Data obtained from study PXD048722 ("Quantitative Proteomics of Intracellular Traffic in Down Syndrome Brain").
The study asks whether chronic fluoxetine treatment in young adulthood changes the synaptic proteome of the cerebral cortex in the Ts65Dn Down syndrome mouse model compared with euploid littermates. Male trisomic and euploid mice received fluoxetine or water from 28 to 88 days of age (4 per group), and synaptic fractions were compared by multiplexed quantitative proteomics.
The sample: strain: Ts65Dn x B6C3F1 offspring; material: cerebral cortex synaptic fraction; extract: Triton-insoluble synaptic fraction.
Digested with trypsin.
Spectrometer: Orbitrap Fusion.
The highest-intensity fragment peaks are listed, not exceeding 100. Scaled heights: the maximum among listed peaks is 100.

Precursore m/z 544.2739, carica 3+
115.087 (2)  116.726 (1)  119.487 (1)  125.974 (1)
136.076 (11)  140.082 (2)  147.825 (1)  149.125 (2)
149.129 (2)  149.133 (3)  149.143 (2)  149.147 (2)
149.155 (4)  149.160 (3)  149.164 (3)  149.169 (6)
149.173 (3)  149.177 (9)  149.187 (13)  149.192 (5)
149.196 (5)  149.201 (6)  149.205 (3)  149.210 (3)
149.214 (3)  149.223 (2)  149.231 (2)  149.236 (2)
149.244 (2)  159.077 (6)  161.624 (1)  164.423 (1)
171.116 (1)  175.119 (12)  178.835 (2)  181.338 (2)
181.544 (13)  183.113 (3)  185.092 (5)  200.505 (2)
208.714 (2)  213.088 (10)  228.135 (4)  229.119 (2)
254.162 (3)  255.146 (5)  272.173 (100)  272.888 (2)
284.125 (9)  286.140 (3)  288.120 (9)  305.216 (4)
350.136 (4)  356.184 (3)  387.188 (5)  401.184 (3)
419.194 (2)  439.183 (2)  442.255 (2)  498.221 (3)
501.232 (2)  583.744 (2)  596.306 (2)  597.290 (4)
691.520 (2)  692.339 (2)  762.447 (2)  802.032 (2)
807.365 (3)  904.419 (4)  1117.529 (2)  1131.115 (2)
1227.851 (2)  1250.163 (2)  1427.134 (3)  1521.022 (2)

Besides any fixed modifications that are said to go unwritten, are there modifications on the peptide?
None.

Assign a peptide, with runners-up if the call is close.
- TGEVLNIPDAYADPR, 99%

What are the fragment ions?
y2 272.173 | y1 175.119 | imm. Y 136.076 | int PD 213.088 | int PDA 284.125 | b3 288.120 | b2 159.077 | int PD-CO 185.092 | y2-NH3 255.146 | b4 387.188 | b6-NH3 597.290 | int DAY 350.136 | int LN 228.135 | y8 904.419 | y2-H2O 254.162 | y7 807.365 | int GEV 286.140 | y6 692.339 | b6-H2O 596.306 | int EV 229.119

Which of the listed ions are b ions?
b2, b3 and b4.

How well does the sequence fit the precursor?
The calculated m/z equals 544.2739; accordingly, the error equals 0.0 ppm.

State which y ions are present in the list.
y1, y2, y6, y7 and y8.